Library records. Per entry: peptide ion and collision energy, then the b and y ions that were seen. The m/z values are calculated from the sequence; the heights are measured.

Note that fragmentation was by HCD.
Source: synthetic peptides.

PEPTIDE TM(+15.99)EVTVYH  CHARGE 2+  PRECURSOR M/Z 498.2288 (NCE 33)
156.077 100 y1
249.090 24 b2
319.140 51 y2
378.133 11 b3
418.208 9 y3
447.705 4 y7²⁺
477.201 2 b4
519.256 21 y4
618.325 14 y5
747.367 22 y6

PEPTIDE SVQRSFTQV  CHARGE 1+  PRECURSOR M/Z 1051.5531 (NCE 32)
187.108 17 b2
246.145 17 y2
315.166 36 b3
347.193 14 y3
471.267 100 b4
494.261 8 y4
558.299 31 b5
581.293 10 y5
705.368 16 b6
737.394 22 y6
806.416 25 b7
865.453 15 y7
934.474 80 b8

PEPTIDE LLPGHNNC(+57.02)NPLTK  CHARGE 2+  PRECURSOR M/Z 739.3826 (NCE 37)
147.113 43 y1
227.175 23 b2
248.160 100 y2
361.245 8 y3
458.297 73 y4
549.261 56 y9²⁺
572.340 13 y5
577.772 30 y10²⁺
626.299 81 y11²⁺
682.841 9 y12²⁺
732.371 13 y6
846.414 27 y7
960.457 52 y8
1020.468 16 b9
1097.516 14 y9
1154.537 17 y10
1251.590 31 y11

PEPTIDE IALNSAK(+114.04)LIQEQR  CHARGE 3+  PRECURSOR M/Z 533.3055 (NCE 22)
175.119 2 y1
185.128 32 b2
280.643 3 y4²⁺
298.213 4 b3
303.178 5 y2
337.185 6 y5²⁺
393.727 3 y6²⁺
406.735 2 b7²⁺
412.255 2 b4
432.220 11 y3
463.277 5 b8²⁺
499.287 1 b5
514.796 6 y7²⁺
519.819 6 b9²⁺
550.315 6 y8²⁺
560.279 41 y4
570.325 3 b6
583.848 2 b10²⁺
593.831 15 y9²⁺
648.370 1 b11²⁺
650.852 36 y10²⁺
673.363 16 y5
707.394 100 y11²⁺
742.913 59 y12²⁺
786.447 10 y6
812.462 5 b7
925.547 11 b8
1028.585 2 y7
1038.631 2 b9

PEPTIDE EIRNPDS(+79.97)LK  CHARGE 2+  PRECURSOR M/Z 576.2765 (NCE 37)
147.113 100 y1
243.134 6 b2
260.197 14 y2
399.235 21 b3
513.278 44 b4
610.331 6 b5
725.358 41 b6

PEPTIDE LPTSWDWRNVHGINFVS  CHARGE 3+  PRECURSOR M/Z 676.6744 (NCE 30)
106.050 8 y1
205.118 7 y2
211.144 9 b2
312.192 2 b3
399.224 2 b4
628.315 2 b10²⁺
664.847 6 y11²⁺
696.844 10 b11²⁺
700.330 13 b6
725.355 24 b12²⁺
773.394 3 y7
781.897 15 b13²⁺
838.918 100 b14²⁺
858.916 3 y14²⁺
909.440 11 y15²⁺
912.452 85 b15²⁺
957.966 12 y16²⁺
961.987 5 b16²⁺
1255.622 5 b10

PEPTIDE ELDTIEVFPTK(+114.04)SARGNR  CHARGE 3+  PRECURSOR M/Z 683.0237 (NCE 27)
175.119 3 y1
243.134 6 b2
358.161 2 b3
459.209 8 b4
550.800 18 y9²⁺
572.293 3 b5
624.334 34 y10²⁺
673.868 37 y11²⁺
738.389 100 y12²⁺
794.931 30 y13²⁺
845.455 22 y14²⁺
902.969 41 y15²⁺

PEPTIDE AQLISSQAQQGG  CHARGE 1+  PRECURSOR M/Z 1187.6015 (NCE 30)
200.103 55 b2
261.119 7 y3
313.187 100 b3
389.178 21 y4
426.271 29 b4
460.215 14 y5
513.303 10 b5
588.274 9 y6
600.335 16 b6
728.394 17 b7
762.338 9 y8
799.431 33 b8
927.489 6 b9

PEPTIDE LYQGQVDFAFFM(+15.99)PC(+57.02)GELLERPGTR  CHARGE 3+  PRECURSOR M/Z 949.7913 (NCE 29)
175.119 9 y1
277.155 47 b2
293.675 7 y5²⁺
358.196 2 y6²⁺
405.213 33 b3
414.738 2 y7²⁺
430.241 25 y4
462.235 11 b4
471.280 4 y8²⁺
564.312 4 y10²⁺
586.342 16 y5
590.293 14 b5
644.327 7 y11²⁺
689.362 10 b6
692.854 51 y12²⁺
766.371 17 y13²⁺
804.389 2 b7
839.906 26 y14²⁺
913.440 41 y15²⁺
941.553 5 y8
948.958 49 y16²⁺
951.457 1 b8
1022.494 69 b9
1080.006 100 y18²⁺
1127.617 1 y10
1129.540 64 y19²⁺
1169.563 1 b10
1193.570 15 y20²⁺
1222.080 90 y21²⁺
1286.110 23 y22²⁺
1286.604 35 b22²⁺
1384.700 4 y12

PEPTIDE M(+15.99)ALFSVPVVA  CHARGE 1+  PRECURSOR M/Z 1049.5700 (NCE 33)
189.123 6 y2
219.080 47 b2
288.192 1 y3
332.164 100 b3
385.245 38 y4
479.232 24 b4
484.313 4 y5
566.264 9 b5
665.333 6 b6

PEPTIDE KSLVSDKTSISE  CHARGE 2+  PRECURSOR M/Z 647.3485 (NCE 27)
148.060 17 y1
216.134 27 b2
235.092 100 y2
329.218 21 b3
348.177 9 y3
428.287 62 b4
430.248 4 b8²⁺
435.209 3 y4
473.764 15 b9²⁺
515.319 11 b5
530.306 53 b10²⁺
536.256 4 y5
573.822 39 b11²⁺
630.346 26 b6
664.351 17 y6
758.441 15 b7
779.378 15 y7
859.488 10 b8
866.410 72 y8
946.520 15 b9
965.479 35 y9
1059.604 33 b10
1078.563 28 y10
1146.636 4 b11
1165.595 46 y11

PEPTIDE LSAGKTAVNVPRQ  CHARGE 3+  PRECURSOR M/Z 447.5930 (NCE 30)
147.076 2 y1
200.619 5 y3²⁺
201.123 25 b2
303.178 3 y2
400.230 100 y3
457.277 5 b5
499.299 22 y4
506.799 10 y9²⁺
535.309 16 y10²⁺
558.325 2 b6
570.828 28 y11²⁺
613.342 61 y5
614.344 86 y12²⁺
629.362 11 b7
712.410 26 y6
728.430 6 b8
783.447 35 y7
842.473 9 b9
884.495 56 y8

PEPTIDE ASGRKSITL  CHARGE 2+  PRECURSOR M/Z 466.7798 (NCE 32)
132.102 40 y1
159.076 13 b2
233.150 100 y2
294.167 10 b6²⁺
350.709 20 b7²⁺
372.199 8 b4
387.745 31 y7²⁺
401.233 29 b8²⁺
431.261 21 y8²⁺
500.294 15 b5
587.326 34 b6
700.410 73 b7
774.483 19 y7
801.458 13 b8
861.515 9 y8

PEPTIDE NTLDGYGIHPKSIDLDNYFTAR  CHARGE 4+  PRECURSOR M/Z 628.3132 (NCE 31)
175.119 12 y1
216.098 30 b2
246.156 9 y2
247.640 4 y4²⁺
329.182 6 b3
347.204 50 y3
444.209 2 b4
494.272 100 y4
500.248 2 y8²⁺
559.618 1 y14³⁺
657.336 32 y5
689.681 3 y18³⁺
721.867 2 y12²⁺
722.016 1 b19³⁺
728.024 6 y19³⁺
756.378 7 b14²⁺
765.718 4 y20³⁺
770.394 13 y13²⁺
771.378 29 y6
838.923 6 y14²⁺
870.434 6 b16²⁺
886.405 16 y7
923.976 7 y16²⁺
927.455 6 b17²⁺
971.458 1 b9
999.489 6 y8
1005.508 2 y17²⁺
1034.018 5 y18²⁺
1082.521 1 b19²⁺
1091.532 8 y19²⁺
1114.516 6 y9
1314.632 3 y11
1539.780 3 y13